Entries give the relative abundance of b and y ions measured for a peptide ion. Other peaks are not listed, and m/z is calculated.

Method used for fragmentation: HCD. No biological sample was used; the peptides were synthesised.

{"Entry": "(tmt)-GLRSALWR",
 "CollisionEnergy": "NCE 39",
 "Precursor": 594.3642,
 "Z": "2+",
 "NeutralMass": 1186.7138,
 "mzs": [175.1190, 287.1917, 357.7266, 361.1983, 394.7299, 400.2757, 414.2687, 474.2823, 507.3083, 545.3195, 556.3768, 632.3515, 643.4089, 714.4460, 827.5300],
 "intensities": [100, 18, 6, 10, 1, 29, 6, 5, 5, 6, 6, 15, 4, 7, 9],
 "assignment": ["y1", "b1", "b5++", "y2", "y6++", "b2", "b6++", "y3", "b7++", "y4", "b3", "y5", "b4", "b5", "b6"]}

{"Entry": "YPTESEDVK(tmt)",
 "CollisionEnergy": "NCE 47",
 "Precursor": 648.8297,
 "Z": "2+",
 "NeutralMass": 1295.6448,
 "mzs": [261.1234, 362.1711, 376.2757, 475.3441, 590.3711, 719.4137, 806.4457, 935.4883, 1036.5360],
 "intensities": [22, 4, 100, 90, 33, 13, 26, 7, 7],
 "assignment": ["b2", "b3", "y1", "y2", "y3", "y4", "y5", "y6", "y7"]}

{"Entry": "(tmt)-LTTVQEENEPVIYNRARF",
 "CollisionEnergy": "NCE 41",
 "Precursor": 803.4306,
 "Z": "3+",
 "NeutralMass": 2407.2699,
 "mzs": [166.0863, 275.1664, 322.1874, 332.1879, 343.2543, 393.2245, 413.7196, 444.3019, 470.2616, 519.7958, 545.3496, 549.3256, 568.3222, 632.8435, 644.4180, 689.8649, 772.4766, 826.4318, 901.5192, 932.4710, 939.5159, 982.9949, 1030.5618, 1033.5187, 1038.5844, 1044.0521, 1135.6371, 1144.6047, 1264.6797, 1273.6473, 1378.7227],
 "intensities": [2, 1, 7, 1, 43, 12, 3, 38, 3, 2, 100, 3, 32, 3, 80, 4, 49, 5, 28, 2, 3, 2, 14, 2, 2, 1, 11, 7, 1, 5, 2],
 "assignment": ["y1", "y4++", "y2", "y5++", "b1", "y3", "y6++", "b2", "y7++", "y8++", "b3", "y4", "y9++", "y10++", "b4", "y11++", "b5", "y6", "b6", "y15++", "y7", "y16++", "b7", "y17++", "y8", "b16++", "y9", "b8", "y10", "b9", "y11"]}

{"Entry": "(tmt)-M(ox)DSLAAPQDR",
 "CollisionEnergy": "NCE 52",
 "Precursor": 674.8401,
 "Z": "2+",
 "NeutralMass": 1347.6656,
 "mzs": [175.1190, 290.1459, 418.2045, 492.2325, 515.2573, 579.2646, 586.2944, 657.3315, 692.3486, 763.3857, 770.4155, 857.4476, 972.4745],
 "intensities": [100, 8, 2, 2, 44, 3, 6, 4, 2, 1, 7, 9, 2],
 "assignment": ["y1", "y2", "y3", "b2", "y4", "b3", "y5", "y6", "b4", "b5", "y7", "y8", "y9"]}

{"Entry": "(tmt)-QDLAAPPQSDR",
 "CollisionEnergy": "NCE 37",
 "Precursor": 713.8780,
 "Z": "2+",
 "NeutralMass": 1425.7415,
 "mzs": [175.1190, 290.1459, 358.2288, 377.1779, 473.2557, 505.2365, 586.3398, 602.2892, 657.3769, 699.3420, 728.4140, 770.3792, 825.4668, 841.4163, 954.5003, 1050.5781, 1069.5272, 1252.6371],
 "intensities": [88, 5, 35, 6, 100, 2, 34, 8, 66, 53, 87, 17, 3, 18, 36, 1, 14, 5],
 "assignment": ["y1", "y2", "b1", "y3", "b2", "y4", "b3", "y5", "b4", "y6", "b5", "y7", "b6", "y8", "y9", "b8", "y10", "b10"]}

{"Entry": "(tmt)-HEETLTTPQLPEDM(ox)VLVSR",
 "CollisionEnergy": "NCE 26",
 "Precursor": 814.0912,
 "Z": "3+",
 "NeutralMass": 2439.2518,
 "mzs": [262.1510, 361.2194, 363.6846, 367.2291, 420.2267, 470.7505, 474.3035, 496.2717, 521.2744, 531.2684, 569.8007, 573.3719, 587.8105, 625.3143, 633.8300, 690.3721, 700.3661, 720.4073, 726.3620, 738.8984, 750.8900, 835.4342, 839.4460, 860.9332, 934.4509, 940.4937, 964.4768, 983.9851, 1040.5271, 1041.5414, 1061.5295, 1174.6136, 1266.6527, 1302.6722, 1379.7368, 1399.7250],
 "intensities": [11, 7, 12, 2, 11, 10, 5, 2, 12, 72, 2, 2, 16, 6, 48, 28, 63, 5, 10, 1, 7, 6, 19, 1, 2, 16, 4, 1, 4, 46, 100, 11, 5, 2, 9, 13],
 "assignment": ["y2", "y3", "b4++", "b1", "b5++", "b6++", "y4", "b2", "b7++", "y9++", "b8++", "y5", "y10++", "b3", "b9++", "b10++", "y12++", "y6", "b4", "b11++", "y13++", "y7", "b5", "b13++", "b14++", "b6", "y8", "b15++", "b16++", "b7", "y9", "y10", "b9", "y11", "b10", "y12"]}

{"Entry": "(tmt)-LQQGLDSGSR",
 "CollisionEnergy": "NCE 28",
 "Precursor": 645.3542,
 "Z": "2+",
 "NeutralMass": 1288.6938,
 "mzs": [175.1190, 262.1510, 319.1725, 343.2543, 406.2045, 471.3128, 521.2314, 599.3714, 634.3155, 656.3929, 691.3369, 769.4769, 819.3955, 884.5039, 947.4541, 971.5359, 1028.5574, 1115.5895],
 "intensities": [19, 2, 4, 24, 100, 19, 5, 12, 2, 15, 10, 10, 7, 57, 17, 5, 5, 9],
 "assignment": ["y1", "y2", "y3", "b1", "y4", "b2", "y5", "b3", "y6", "b4", "y7", "b5", "y8", "b6", "y9", "b7", "b8", "b9"]}

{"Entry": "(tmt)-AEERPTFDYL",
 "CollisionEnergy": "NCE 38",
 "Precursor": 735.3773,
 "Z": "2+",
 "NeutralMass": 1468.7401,
 "mzs": [132.1019, 295.1652, 301.2073, 430.2499, 457.2507, 530.7849, 557.2606, 559.2925, 588.2983, 669.8300, 715.3936, 755.3610, 911.4622, 1040.5048, 1169.5474, 1175.5895],
 "intensities": [2, 7, 7, 13, 2, 3, 2, 10, 100, 5, 3, 4, 3, 6, 2, 2],
 "assignment": ["y1", "y2", "b1", "b2", "b6++", "b7++", "y4", "b3", "b8++", "b9++", "b4", "y6", "y7", "y8", "y9", "b8"]}